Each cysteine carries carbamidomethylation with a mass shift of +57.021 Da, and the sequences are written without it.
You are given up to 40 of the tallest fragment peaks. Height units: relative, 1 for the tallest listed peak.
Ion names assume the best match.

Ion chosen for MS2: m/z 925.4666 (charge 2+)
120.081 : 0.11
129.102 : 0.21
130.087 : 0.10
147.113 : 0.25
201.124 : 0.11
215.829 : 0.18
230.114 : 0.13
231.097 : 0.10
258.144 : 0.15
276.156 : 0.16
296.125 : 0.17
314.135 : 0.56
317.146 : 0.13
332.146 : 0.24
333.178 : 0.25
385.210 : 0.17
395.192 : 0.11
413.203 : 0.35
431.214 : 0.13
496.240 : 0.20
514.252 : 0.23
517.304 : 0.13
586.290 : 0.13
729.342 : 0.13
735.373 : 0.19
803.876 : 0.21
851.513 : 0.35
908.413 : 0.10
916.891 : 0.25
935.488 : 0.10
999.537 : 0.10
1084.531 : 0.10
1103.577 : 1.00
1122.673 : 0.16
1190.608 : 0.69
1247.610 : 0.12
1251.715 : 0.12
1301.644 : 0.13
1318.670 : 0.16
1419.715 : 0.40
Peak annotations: 147.113 y1, 276.156 y2, 333.178 y3, 517.304 y5, 735.373 y7, 935.488 y9, 1103.577 y11, 1190.608 y12, 1318.670 y13, 1419.715 y14, 231.097 b2, 332.146 b3, 431.214 b4, 129.102 y1-H2O, 130.087 y1-NH3, 258.144 y2-H2O, 1301.644 y13-NH3, 314.135 b3-H2O, 413.203 b4-H2O, 514.252 b5-H2O, 729.342 b7-H2O, 201.124 internal TV, 230.114 internal TQ, 317.146 internal TQS
Top candidate: ETTVTQSPASLSMAIGEK
Conf.: 0.99
Other possibilities: none
Formula: C77H132N20O30S
Calculated monoisotopic mass: 1848.9139 Da
Cleavages seen: 12 of 17
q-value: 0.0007
From protein: Immunoglobulin kappa variable 17-121 (Igkv17-121, A0A0G2JFA8)
Location: 23-40
Measured neutral mass: 1848.919 Da
Residues the ladder does not order: E1-T2, P8-A9, S10-L11, S12-M13, A14-I15

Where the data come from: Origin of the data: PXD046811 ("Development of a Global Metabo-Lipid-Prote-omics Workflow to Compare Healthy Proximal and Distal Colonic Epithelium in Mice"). The analysed material came from Mus musculus. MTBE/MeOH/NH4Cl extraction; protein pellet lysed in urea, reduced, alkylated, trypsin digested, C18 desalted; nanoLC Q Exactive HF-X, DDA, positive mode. Sample conditions: genotype: wild type; health: healthy. The protease used was trypsin. The peptide ions were fragmented by HCD; the mass spectrometer was Q Exactive HF-X.